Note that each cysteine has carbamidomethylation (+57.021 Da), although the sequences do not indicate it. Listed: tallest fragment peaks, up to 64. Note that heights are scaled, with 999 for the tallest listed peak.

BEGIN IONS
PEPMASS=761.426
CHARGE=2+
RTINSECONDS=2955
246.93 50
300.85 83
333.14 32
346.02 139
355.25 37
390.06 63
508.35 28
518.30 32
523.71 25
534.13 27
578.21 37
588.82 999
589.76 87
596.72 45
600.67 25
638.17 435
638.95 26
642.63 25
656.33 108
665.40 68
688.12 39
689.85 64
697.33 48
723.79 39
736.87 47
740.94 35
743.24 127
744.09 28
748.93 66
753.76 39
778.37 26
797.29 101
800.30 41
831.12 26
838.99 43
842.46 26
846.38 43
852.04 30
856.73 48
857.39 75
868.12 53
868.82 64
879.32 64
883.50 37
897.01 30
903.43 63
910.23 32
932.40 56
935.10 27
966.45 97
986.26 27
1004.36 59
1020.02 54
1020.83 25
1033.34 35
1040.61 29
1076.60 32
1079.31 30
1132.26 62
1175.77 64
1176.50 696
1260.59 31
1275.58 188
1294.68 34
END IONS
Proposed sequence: FVVPISTLFQGASR (near certain)
Modified residues: none; Monoisotopic mass: 1520.8351 Da; Matched intensity: 56%; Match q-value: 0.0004; Source protein: 3-phosphoshikimate 1-carboxyvinyltransferase (aroA, A0A2T5IN57); Position in protein: 105-118; Observed mass: 1520.837 Da
Fragment assignments:
333.14 → y3
390.06 → y4
778.37 → y7
879.32 → y8
966.45 → y9
1176.50 → y11
588.82 → y11++
1275.58 → y12
638.17 → y12++
246.93 → b2
346.02 → b3
857.39 → b8
1004.36 → b9
1260.59 → b12

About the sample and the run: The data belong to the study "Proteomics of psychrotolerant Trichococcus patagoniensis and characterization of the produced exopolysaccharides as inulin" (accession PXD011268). Source species: Trichococcus patagoniensis. Proteins were digested with trypsin. MS instrument: LTQ Orbitrap | fragmentation: CID. MS2 resolution: low (0.5 m/z tolerance).